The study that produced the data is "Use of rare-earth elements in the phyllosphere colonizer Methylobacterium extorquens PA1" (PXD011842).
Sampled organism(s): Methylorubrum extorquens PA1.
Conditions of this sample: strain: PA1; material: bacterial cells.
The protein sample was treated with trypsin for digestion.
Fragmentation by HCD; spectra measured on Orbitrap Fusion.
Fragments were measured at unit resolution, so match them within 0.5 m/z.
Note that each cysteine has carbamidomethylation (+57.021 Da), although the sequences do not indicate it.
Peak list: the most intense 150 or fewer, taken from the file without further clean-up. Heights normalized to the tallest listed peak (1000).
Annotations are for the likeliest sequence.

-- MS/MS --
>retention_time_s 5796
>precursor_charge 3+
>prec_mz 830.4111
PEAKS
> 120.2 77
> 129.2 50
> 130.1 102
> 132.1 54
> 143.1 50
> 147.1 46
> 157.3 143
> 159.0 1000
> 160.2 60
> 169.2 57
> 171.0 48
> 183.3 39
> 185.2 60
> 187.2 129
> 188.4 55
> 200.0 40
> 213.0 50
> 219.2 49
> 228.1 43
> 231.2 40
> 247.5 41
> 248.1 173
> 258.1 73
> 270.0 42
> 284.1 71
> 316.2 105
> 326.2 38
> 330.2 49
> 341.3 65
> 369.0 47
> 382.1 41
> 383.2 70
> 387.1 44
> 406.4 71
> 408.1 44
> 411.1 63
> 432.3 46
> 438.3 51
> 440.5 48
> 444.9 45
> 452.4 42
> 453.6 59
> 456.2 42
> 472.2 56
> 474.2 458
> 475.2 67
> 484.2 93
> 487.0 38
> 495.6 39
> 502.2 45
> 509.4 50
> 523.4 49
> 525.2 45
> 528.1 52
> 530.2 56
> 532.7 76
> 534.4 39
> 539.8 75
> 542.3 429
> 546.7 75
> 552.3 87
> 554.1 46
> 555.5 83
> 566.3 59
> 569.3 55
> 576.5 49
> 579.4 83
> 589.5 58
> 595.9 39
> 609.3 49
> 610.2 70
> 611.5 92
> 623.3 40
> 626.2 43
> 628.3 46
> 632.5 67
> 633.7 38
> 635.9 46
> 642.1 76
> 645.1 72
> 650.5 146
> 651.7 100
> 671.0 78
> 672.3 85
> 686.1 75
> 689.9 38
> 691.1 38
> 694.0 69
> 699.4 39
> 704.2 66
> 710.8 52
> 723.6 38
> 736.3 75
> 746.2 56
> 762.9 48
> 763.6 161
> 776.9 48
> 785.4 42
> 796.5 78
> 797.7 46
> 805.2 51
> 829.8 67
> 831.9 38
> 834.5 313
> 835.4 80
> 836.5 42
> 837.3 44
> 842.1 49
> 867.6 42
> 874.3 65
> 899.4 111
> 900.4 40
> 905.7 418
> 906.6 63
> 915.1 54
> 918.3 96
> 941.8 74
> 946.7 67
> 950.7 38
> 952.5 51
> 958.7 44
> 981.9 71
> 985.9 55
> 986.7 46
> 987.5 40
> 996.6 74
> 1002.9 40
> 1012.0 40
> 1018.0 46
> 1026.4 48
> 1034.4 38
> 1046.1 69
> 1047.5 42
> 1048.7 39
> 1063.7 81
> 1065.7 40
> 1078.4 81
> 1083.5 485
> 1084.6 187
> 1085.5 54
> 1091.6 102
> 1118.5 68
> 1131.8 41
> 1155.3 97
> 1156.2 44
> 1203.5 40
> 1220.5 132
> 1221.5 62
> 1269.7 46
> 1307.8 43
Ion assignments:
147.1	y1
248.1	y2
474.2	y4
736.3	y6
899.4	y7
1083.5	y9
542.3	y9^2
1269.7	y10
579.4	b5
650.5	b6
763.6	b7
834.5	b8
905.7	b9
1091.6	b10
1220.5	b11
130.1	y1-NH3
120.2	immonium F
159.0	immonium W
475.2	y4 isotope
835.4	b8 isotope
900.4	y7 isotope
906.6	b9 isotope
1084.6	y9 isotope
1221.5	b11 isotope
Putative peptide: NTIHLAIAAWEWPSYFDPETK (high)
Theoretical neutral mass: 2488.2063 Da; Intensity explained: 41%; Bond coverage: 13 of 20; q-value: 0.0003; Protein's organism: Methylorubrum extorquens; Order taken from the database: N1-L5, P13-S14, F16-D17, P18-E19